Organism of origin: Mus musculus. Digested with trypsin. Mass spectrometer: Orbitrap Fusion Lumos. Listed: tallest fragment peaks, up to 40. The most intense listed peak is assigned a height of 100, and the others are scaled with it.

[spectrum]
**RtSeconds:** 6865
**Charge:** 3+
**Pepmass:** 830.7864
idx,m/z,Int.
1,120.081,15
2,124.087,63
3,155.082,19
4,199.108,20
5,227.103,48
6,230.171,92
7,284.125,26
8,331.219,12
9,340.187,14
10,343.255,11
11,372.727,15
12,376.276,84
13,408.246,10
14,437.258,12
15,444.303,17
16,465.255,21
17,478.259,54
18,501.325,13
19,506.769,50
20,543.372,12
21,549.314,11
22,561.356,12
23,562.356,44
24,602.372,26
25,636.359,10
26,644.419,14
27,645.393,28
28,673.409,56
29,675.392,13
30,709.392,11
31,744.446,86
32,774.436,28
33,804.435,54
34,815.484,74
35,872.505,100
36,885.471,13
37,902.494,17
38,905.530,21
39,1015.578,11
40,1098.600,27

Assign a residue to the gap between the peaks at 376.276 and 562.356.
The gap equals 186.080 and corresponds to tryptophan (W), which has a residue mass of 186.079.

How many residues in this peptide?
Number of residues: 19.

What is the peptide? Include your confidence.
#1 [TMT6plex]-TLGTAAAGPELAELQEM[Oxidation]WK[TMT6plex] (prob. 0.99)

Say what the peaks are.
- internal GP, 155.082
- internal PE-28, 199.108
- internal PE, 227.103
- whole tag, 230.171
- internal GPE, 284.125
- b1, 331.219
- internal PEL, 340.187
- y1, 376.276
- b2, 444.303
- b3, 501.325
- y2, 562.356
- b4, 602.372
- y3-64, 645.393
- b5, 673.409
- y3, 709.392
- b6, 744.446
- y4-64, 774.436
- b7, 815.484
- b8, 872.505
- y5-64, 902.494
- y6-64, 1015.578
- b10, 1098.600